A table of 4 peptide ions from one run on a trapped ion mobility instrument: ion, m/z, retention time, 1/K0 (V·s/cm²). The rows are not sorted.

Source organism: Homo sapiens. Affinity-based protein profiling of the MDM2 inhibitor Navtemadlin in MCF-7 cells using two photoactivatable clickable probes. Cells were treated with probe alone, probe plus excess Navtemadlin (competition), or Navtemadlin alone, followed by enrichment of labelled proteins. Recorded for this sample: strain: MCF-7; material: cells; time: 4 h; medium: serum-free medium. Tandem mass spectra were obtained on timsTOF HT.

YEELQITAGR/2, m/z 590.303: 8.4 min, 1/K0 0.876
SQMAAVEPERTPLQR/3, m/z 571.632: 7.5 min, 1/K0 0.864
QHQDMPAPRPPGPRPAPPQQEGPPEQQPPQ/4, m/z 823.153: 7.2 min, 1/K0 0.888
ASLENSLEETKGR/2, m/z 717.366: 6.8 min, 1/K0 0.977